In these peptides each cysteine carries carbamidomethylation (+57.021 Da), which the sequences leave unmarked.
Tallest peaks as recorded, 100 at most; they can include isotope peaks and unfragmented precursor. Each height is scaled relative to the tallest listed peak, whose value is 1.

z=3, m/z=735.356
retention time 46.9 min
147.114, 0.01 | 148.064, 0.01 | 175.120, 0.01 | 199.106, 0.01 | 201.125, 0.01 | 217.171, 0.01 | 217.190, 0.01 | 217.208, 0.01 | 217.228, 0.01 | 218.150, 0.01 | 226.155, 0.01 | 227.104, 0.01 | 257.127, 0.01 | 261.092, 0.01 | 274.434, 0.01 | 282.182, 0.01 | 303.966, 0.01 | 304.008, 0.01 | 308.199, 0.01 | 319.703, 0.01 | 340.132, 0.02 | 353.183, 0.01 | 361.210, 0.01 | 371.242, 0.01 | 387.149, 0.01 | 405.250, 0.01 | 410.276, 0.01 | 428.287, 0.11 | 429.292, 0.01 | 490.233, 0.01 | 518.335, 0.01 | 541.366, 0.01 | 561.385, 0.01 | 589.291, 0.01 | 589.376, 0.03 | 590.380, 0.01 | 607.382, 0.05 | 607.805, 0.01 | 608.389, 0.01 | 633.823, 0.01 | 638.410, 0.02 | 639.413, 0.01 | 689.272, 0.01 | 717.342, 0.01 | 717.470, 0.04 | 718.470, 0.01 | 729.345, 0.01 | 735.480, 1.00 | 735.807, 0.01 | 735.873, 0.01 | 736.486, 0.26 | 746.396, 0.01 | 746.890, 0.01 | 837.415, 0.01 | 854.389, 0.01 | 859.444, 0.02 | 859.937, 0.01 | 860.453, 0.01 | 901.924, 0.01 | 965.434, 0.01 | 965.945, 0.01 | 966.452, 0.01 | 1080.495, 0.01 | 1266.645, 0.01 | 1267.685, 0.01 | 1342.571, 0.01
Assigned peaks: y1 +R at 175.120; y3 +PV at 371.242; y6²⁺ +PAV at 319.703; y12 at 1266.645; y12²⁺ at 633.823; y14²⁺ +PK at 746.396; y16²⁺ +PE at 859.444; b2 +EP at 227.104; b18²⁺ at 965.945; b3-H2O at 340.132; a2 at 199.106; b18²⁺ 13C at 966.452
Proposed peptide: EPMEPEPKPEGSEEPAVPVR
Est. probability: 0.90
Other candidates: -
Theoretical neutral mass: 2203.0467 Da
Intensity explained: 5%
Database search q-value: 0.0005
Precursor neutral mass: 2203.046 Da

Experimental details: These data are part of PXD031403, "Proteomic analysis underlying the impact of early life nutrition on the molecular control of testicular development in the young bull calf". Organism(s): Bos taurus. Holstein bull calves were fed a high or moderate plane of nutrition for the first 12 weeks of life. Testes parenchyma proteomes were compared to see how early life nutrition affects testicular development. Sample details: material: testes parenchyma. Cleavage enzyme: trypsin. MS/MS on Q Exactive, fragmentation by HCD.